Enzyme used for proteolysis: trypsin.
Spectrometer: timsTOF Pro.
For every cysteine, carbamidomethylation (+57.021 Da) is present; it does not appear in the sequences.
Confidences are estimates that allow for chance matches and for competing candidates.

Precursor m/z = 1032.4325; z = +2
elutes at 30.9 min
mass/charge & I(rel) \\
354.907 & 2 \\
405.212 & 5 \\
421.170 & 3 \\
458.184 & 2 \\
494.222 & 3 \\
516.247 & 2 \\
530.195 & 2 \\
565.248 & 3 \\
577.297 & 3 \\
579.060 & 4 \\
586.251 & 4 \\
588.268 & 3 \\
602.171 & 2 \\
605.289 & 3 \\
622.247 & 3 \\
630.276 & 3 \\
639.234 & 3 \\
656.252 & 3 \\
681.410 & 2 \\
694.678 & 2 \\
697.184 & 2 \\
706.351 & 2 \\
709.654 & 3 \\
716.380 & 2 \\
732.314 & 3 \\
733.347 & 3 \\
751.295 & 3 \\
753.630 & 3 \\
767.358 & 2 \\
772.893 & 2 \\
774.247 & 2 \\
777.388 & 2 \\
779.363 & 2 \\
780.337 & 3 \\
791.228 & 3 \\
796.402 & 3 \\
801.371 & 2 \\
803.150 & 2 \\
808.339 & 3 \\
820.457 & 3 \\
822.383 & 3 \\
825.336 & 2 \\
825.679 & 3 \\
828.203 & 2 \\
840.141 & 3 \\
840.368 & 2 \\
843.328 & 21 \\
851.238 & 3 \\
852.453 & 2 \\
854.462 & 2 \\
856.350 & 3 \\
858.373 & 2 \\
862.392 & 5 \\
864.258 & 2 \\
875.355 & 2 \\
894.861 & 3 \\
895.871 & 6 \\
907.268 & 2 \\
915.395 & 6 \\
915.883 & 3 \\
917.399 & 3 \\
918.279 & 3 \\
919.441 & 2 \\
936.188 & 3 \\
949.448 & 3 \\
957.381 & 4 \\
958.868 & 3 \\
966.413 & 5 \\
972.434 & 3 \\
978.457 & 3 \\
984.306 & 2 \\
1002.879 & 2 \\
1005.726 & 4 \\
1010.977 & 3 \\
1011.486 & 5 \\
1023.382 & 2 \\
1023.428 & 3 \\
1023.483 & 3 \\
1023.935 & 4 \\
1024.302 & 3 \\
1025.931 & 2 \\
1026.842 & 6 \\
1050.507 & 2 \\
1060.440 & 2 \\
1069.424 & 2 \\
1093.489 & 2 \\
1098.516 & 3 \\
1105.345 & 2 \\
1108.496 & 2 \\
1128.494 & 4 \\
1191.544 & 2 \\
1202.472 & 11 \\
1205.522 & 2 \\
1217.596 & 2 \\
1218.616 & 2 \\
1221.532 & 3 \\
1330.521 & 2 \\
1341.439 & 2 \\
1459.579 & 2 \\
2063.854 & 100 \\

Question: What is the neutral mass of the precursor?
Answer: Take the m/z, subtract 1.00728, multiply what remains by 2, and you get 2062.850 Da.

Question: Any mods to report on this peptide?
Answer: No, none.

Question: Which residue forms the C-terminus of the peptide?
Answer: Aspartate, i.e. D.

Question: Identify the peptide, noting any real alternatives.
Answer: LYQEAEQSGTNPCHVDTD - high, 99%

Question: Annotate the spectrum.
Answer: y5 = 586.251, y7 = 843.328, y8 = 957.381, y11 = 1202.472, y12 = 1330.521, y13 = 1459.579, b3 = 405.212, b5 = 605.289, b7 = 862.392, b11 = 1221.532, b14^2+ = 808.339, b16^2+ = 915.395, y7-H2O = 825.336, b4-H2O = 516.247, b5-NH3 = 588.268, a5 = 577.297, precursor-H2O^2+ = 1023.428, precursor-NH3^2+ = 1023.935, precursor = 2063.854, internal YQE = 421.170, internal QEAE = 458.184

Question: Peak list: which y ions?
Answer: y5, y7, y8, y11, y12 and y13.

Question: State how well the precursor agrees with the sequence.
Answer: The deviation from the calculated m/z of 1032.4342 is -1.6 ppm.

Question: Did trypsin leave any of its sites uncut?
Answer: None present.